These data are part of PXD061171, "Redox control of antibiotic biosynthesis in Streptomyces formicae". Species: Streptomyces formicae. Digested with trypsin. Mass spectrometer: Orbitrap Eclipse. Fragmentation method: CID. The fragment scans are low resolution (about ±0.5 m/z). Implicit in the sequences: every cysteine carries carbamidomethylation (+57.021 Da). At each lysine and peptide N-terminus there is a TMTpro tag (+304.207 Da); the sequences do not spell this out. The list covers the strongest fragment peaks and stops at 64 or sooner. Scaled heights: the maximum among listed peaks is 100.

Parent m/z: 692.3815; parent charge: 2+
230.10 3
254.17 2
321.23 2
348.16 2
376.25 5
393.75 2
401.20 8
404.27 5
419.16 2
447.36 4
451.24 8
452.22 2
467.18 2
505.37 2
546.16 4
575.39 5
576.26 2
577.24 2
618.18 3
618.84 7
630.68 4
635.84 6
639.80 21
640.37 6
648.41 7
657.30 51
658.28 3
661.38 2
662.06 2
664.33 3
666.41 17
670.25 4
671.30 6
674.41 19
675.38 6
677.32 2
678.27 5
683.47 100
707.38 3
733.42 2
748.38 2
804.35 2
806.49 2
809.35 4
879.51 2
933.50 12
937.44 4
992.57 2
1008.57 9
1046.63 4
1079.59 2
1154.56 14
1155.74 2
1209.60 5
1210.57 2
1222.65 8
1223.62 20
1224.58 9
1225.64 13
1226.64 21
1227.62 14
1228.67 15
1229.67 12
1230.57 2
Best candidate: AAQGTAELYR - secure, 99%
PTMs: only the fixed ones
Formula: C54[13C]7H99N15[15N]2O19
Mass error: +0.4 ppm
Matched intensity: 34%
Bonds covered: 8 of 9
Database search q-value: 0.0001
Protein match: Putative glycosyl transferase (KY5_2383c, A0A291Q6Q1)
Neutral mass: 1382.748 Da
Order not fixed by the main ion series: G4-T5
Peak assignments:
- y2-NH3, 321.23
- a1, 348.16
- b1, 376.25
- a2, 419.16
- b2, 447.36
- y3, 451.24
- y3 isotope, 452.22
- b3, 575.39
- b3 isotope, 576.26
- p-H2O++, 683.47
- b5, 733.42
- b6, 804.35
- y7, 809.35
- b7, 933.50
- y8, 937.44
- y9, 1008.57
- b8, 1046.63
- b9, 1209.60
- b9 isotope, 1210.57